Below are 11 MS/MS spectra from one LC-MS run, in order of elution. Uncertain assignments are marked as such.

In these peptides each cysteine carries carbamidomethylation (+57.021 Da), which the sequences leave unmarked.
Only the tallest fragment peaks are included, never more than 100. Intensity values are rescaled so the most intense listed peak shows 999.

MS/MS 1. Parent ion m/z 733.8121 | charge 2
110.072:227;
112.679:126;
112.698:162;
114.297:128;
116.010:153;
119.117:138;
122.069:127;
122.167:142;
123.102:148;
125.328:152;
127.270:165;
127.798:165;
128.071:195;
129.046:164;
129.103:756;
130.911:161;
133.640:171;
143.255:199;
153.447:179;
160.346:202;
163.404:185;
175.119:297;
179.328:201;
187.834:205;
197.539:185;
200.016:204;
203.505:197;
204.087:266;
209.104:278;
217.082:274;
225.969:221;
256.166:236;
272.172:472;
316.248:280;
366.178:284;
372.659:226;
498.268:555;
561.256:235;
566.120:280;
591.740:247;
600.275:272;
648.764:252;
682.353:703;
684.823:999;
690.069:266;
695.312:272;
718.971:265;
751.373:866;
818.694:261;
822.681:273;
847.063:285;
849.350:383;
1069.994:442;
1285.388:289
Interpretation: DTESGKS[+79.9663]PSPPER
How sure: near certain
Mods: phosphorylation on S7
Peak identities:
684.823	prec-H3PO4 2+
751.373	y7-H3PO4
682.353	y6
498.268	y4
849.350	y7
175.119	y1
217.082	b2
561.256	y10 2+

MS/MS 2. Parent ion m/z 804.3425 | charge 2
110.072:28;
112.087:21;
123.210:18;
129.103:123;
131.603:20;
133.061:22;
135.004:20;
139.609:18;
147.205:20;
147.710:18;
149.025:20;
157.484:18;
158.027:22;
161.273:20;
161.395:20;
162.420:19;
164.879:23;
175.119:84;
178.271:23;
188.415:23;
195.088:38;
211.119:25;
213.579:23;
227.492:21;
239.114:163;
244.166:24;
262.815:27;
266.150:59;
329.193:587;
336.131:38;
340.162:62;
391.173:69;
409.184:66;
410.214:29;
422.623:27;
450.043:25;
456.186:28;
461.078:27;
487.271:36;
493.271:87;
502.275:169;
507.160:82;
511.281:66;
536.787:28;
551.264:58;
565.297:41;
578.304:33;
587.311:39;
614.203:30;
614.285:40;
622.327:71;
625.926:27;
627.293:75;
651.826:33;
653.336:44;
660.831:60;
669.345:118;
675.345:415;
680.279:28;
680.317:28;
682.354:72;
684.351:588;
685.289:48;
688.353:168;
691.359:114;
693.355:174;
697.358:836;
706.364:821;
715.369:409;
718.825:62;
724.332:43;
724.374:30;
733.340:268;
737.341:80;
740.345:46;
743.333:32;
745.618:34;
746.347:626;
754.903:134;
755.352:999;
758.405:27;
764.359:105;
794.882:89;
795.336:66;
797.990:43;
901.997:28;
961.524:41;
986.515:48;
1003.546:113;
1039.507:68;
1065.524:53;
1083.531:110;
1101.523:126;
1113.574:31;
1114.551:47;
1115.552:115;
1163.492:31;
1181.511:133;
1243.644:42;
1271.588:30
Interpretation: THTS[+79.9663]PPRAPSS[+79.9663]PGR
How sure: very likely
Mods: phosphorylation on S4 and phosphorylation on S11
Peak identities:
755.352	prec-H3PO4 2+
329.193	y3
502.275	y10-H3PO4 2+
239.114	b2
1181.511	b11-H3PO4
1101.523	y10
1003.546	y10-H3PO4
175.119	y1
507.160	b4
795.336	prec-H2O 2+
409.184	b4-H3PO4
340.162	b3
551.264	y10 2+
685.289	y12 2+
653.336	y7-H3PO4
1271.588	y12-H3PO4
110.072	imm. H
680.279	y6
211.119	a2
112.087	imm. R-NH3

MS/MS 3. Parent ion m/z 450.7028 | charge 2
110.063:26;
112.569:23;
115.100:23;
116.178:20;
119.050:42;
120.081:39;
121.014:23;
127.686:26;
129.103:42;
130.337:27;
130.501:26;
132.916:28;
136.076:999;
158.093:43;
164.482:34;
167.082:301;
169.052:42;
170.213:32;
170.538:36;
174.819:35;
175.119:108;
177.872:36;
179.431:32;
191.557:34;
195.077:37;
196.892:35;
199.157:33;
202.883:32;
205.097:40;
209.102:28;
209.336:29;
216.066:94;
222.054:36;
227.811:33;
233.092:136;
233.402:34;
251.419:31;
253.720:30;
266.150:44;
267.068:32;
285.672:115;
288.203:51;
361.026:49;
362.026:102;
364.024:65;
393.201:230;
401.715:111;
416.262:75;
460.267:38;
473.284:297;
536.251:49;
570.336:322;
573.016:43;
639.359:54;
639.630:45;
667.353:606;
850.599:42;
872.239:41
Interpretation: YS[+79.9663]PGQLR
How sure: near certain
Mods: phosphorylation on S2
Peak identities:
136.076	imm. Y
570.336	y5
473.284	y4
233.092	b2-H3PO4
285.672	y5 2+
401.715	prec-H3PO4 2+
175.119	y1
416.262	y3
639.359	y6-H3PO4
288.203	y2
158.093	y1-NH3

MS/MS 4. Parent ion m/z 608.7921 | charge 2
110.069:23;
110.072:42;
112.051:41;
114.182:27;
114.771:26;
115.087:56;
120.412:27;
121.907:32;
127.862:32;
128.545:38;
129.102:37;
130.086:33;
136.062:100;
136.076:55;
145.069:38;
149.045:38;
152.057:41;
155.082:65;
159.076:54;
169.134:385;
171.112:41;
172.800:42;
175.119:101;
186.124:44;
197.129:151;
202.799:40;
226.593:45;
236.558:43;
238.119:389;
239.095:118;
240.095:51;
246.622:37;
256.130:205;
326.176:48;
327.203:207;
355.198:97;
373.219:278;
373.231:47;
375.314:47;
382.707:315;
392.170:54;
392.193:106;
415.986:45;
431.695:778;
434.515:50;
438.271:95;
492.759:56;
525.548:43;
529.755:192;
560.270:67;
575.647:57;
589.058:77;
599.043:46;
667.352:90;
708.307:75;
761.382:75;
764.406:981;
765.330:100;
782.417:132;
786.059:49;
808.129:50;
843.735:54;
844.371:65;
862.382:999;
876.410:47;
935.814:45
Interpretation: ASPVPGPGT[+79.9663]PTR
How sure: near certain
Mods: phosphorylation on T9
Peak identities:
862.382	y8
764.406	y8-H3PO4
431.695	y8 2+
238.119	b3-H2O
169.134	PV-CO internal
382.707	y8-H3PO4 2+
373.219	y3
327.203	a4
256.130	b3
529.755	y10 2+
197.129	PV internal
175.119	y1
765.330	y7
355.198	b4
667.352	y7-H3PO4
708.307	y6
155.082	PG internal
159.076	b2

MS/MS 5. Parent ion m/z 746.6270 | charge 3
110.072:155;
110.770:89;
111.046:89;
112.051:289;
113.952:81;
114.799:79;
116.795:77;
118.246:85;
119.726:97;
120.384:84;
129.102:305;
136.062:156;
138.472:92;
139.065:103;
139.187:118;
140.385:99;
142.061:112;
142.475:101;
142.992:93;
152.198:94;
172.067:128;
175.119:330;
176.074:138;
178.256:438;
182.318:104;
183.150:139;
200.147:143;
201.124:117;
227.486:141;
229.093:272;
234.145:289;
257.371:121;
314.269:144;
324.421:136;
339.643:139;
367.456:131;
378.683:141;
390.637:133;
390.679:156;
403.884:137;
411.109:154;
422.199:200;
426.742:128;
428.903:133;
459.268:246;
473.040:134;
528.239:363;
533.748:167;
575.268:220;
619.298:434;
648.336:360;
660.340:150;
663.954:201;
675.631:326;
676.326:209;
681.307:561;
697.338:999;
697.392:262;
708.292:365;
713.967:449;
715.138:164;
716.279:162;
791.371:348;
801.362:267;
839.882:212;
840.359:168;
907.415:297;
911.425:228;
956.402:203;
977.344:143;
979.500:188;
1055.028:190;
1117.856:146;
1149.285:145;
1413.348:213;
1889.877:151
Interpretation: NNYS[+79.9663]PGRFS[+79.9663]PDSHCVANR
How sure: very likely
Mods: phosphorylation on S4 and phosphorylation on S9
Peak identities:
713.967	prec-H3PO4 3+
619.298	y5
528.239	y9 2+
791.371	y14-H3PO4 2+
175.119	y1
229.093	b2
459.268	y4
956.402	y16-H3PO4 2+
422.199	y7 2+
840.359	y14 2+
110.072	imm. H
378.683	y6 2+

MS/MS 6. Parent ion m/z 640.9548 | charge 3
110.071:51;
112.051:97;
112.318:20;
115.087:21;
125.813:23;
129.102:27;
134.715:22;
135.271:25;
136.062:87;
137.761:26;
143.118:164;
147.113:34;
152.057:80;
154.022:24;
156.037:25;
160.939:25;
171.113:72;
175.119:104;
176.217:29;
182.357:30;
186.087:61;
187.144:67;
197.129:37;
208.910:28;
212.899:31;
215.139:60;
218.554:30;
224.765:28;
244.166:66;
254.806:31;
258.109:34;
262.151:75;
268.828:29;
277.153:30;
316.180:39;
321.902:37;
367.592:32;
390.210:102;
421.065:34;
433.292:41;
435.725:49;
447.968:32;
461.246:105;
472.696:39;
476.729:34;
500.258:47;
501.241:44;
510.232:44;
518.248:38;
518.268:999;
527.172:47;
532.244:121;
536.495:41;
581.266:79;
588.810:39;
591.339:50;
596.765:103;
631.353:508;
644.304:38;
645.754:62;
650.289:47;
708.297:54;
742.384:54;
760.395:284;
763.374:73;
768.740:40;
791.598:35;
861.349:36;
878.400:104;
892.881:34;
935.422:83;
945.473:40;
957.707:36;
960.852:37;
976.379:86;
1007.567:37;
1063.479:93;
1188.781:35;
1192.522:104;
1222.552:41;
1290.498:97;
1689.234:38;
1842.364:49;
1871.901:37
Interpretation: GLSDHAS[+79.9663]LDGQELGAQSR
How sure: near certain
Mods: phosphorylation on S7
Peak identities:
518.268	y5
631.353	y6
760.395	y7
143.118	a2
532.244	b11-H3PO4 2+
461.246	y4
175.119	y1
878.400	b9-H3PO4
1192.522	b12-H3PO4
596.765	b12-H3PO4 2+
390.210	y3
1290.498	b12
1063.479	b11-H3PO4
976.379	b9
935.422	b10-H3PO4
581.266	b6
262.151	y2
763.374	b8-H3PO4
171.113	b2
645.754	b12 2+
186.087	GQ internal
742.384	y7-H2O
110.071	imm. H
435.725	y8-H2O 2+
500.258	y5-H2O
650.289	b7-H3PO4
501.241	y5-NH3
510.232	b5
945.473	y9
316.180	y6 2+
861.349	b8
258.109	QE internal

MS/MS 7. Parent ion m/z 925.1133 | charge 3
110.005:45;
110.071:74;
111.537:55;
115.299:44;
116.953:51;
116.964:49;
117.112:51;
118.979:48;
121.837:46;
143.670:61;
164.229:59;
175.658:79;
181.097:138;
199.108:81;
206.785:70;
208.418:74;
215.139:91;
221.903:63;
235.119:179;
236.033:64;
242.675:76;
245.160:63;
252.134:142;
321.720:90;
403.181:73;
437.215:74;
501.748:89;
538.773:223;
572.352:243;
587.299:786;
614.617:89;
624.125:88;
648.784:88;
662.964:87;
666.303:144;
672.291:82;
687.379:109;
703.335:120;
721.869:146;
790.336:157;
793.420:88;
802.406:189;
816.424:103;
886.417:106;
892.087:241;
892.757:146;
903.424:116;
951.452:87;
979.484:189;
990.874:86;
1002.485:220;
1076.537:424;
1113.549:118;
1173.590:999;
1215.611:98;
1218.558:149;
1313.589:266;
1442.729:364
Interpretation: S[+79.9663]PLLSASHSGNVTPTAPPYLQESSPR
How sure: toss-up
Close rivals: SPLLSASHS[+79.9663]GNVTPTAPPYLQESSPR - long shot
The fragments leave the site open.
Peak identities for the leading candidate:
1173.590	y10
587.299	y10 2+
1076.537	y9
1442.729	y13
1313.589	b13-H2O
538.773	y9 2+
979.484	y8
721.869	y13 2+
666.303	b13 2+
181.097	TP-H2O internal
703.335	y6
816.424	y7
199.108	TP internal
110.071	imm. H

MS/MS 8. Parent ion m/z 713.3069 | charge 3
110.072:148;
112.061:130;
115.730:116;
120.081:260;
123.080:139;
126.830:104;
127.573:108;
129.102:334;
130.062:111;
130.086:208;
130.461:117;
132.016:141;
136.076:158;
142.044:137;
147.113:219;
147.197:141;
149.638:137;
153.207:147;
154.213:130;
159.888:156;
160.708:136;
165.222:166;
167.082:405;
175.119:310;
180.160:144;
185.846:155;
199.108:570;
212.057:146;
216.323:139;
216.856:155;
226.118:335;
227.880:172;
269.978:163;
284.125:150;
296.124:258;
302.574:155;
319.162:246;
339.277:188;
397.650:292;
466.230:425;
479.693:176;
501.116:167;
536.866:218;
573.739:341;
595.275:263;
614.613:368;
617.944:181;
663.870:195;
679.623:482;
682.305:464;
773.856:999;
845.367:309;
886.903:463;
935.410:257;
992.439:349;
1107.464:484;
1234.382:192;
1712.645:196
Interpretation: TPS[+79.9663]PEPVDKDFYSEFGDK
How sure: very likely
Mods: phosphorylation on S3
Peak identities:
773.856	y13 2+
199.108	b2
1107.464	y9
679.623	y17 3+
682.305	y6
886.903	y15 2+
466.230	y4
992.439	y8
573.739	b10 2+
129.102	y1-H2O
845.367	y7
595.275	y5
120.081	imm. F
319.162	y3
147.113	y1
130.086	y1-NH3
136.076	imm. Y

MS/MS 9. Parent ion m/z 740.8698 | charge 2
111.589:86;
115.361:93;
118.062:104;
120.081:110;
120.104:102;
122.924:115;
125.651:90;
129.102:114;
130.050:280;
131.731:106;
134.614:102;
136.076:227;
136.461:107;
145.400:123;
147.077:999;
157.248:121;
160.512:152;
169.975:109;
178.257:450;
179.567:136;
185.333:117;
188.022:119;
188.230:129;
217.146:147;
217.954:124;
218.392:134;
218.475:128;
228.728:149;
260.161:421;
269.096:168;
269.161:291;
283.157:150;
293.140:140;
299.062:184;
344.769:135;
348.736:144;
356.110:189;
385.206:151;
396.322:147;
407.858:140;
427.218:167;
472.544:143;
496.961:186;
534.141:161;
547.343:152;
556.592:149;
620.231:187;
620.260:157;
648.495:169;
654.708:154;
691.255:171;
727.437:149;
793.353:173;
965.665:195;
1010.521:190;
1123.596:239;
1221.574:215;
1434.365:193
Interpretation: S[+79.9663]AKPETVIDSLLQ
How sure: likely
Close rivals: SAKPET[+79.9663]VIDSLLQ - long shot
The fragments leave the site open.
Peak identities for the leading candidate:
147.077	y1
260.161	y2
269.161	b3-H3PO4
130.050	y1-NH3
1123.596	b11-H3PO4
1221.574	b11
1010.521	b10-H3PO4
793.353	b7
427.218	PETV internal

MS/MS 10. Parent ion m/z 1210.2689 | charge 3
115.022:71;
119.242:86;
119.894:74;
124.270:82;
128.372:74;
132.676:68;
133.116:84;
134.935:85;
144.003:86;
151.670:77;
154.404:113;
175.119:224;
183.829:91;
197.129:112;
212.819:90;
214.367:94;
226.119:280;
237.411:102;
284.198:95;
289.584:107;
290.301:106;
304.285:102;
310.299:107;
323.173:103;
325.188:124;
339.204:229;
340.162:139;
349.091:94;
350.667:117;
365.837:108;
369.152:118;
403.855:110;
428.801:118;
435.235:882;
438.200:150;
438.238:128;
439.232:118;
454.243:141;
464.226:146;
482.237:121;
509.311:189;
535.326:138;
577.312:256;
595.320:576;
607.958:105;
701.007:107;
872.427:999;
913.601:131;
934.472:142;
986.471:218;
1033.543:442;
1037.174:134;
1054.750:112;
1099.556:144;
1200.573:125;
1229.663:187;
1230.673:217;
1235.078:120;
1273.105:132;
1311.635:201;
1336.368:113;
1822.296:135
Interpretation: GSHSLLPNQVPVPQLPVQSATS[+79.9663]PDLNPPQDPYR
How sure: likely
Close rivals: GSHSLLPNQVPVPQLPVQSAT[+79.9663]SPDLNPPQDPYR - long shot; GSHSLLPNQVPVPQLPVQS[+79.9663]ATSPDLNPPQDPYR - long shot
The fragments leave the site open.
Peak identities for the leading candidate:
872.427	y7
435.235	y3
595.320	b6
1033.543	b10
226.119	PQ internal
577.312	b6-H2O
339.204	PQL internal
175.119	y1
986.471	y8
1230.673	b12 isotope
1311.635	y11
1229.663	b12
438.200	PPQD internal
464.226	b5-H2O
1099.556	y9
934.472	b9
454.243	a5
340.162	PNQ internal
535.326	PVPQL internal
1200.573	y21 2+
325.188	LPN internal
482.237	b5
369.152	b4
439.232	PNQV internal
197.129	VP internal
323.173	PPQ internal

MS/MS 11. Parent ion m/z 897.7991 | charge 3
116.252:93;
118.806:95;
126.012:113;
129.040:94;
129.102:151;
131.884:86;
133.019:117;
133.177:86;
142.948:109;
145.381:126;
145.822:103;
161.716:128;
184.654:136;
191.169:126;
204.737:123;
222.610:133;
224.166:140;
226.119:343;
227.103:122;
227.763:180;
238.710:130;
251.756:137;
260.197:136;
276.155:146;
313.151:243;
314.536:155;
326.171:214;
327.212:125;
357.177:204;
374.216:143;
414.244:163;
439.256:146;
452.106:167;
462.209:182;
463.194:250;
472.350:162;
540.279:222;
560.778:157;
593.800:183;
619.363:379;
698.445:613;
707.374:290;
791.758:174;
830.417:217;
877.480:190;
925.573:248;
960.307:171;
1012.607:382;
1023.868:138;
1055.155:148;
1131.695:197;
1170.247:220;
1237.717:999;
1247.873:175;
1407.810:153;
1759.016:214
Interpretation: QQGPS[+79.9663]PPGVQLDVAPQSLNPEVLLK
How sure: very likely
Mods: phosphorylation on S5
Peak identities:
1237.717	y11
698.445	y6
1012.607	y9
619.363	y11 2+
925.573	y8
313.151	PQS internal
540.279	PQSLN internal
830.417	b9-H3PO4
326.171	PEV internal
357.177	QLD internal
472.350	y4
1407.810	y13
129.102	y1-H2O
439.256	PEVL internal
260.197	y2

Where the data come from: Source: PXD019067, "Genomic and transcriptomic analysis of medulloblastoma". The biological material was derived from Mus musculus. Primary cerebellar neural progenitor cells, trypsin digestion, phosphopeptide analysis; nano-LC (EASY-nLC 1200, PepMap C18, 260 min gradient) on Orbitrap Fusion Lumos, data-dependent HCD MS/MS, label-free; PEAKS Studio 8.5. Experimental condition: material: cerebellar neural progenitor cells (primary culture); extract: phosphopeptides. For digestion, trypsin was used.